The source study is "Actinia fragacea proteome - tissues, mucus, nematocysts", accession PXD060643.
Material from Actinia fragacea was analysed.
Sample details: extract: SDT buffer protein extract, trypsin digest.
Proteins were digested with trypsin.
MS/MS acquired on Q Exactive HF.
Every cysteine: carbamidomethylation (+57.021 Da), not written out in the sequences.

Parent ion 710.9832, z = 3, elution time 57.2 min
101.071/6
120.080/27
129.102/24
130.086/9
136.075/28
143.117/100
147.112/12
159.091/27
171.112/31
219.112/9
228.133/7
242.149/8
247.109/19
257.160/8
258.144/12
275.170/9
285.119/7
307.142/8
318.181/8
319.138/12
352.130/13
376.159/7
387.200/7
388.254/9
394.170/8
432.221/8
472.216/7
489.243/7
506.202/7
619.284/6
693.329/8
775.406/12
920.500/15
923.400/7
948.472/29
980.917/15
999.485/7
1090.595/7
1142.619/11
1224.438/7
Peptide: AVDGSDYSEHAFDWYLQK
Confidence: good
Monoisotopic mass: 2129.9330 Da | Precursor error: -2.5 ppm | Bonds covered: 6 of 17 | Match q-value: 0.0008 | From protein: Uncharacterized protein LOC116290039 (LOC116290039, A0A6P8H8X8) | Observed mass: 2129.928 Da | Specificity: one end was not made by the enzyme | Order taken from the database: A1-V2, G4-A11, F12-Y15
Peak labels: 101.071 is Q immonium, 120.080 is F immonium, 129.102 is y1-H2O, 130.086 is y1-NH3, 136.075 is Y immonium, 143.117 is a2, 147.112 is y1, 159.091 is W immonium, 171.112 is b2, 219.112 is int AF, 242.149 is int LQ, 257.160 is y2-H2O, 258.144 is a3, 275.170 is y2, 388.254 is y3, 923.400 is y15(2+), 980.917 is y16(2+), 999.485 is y7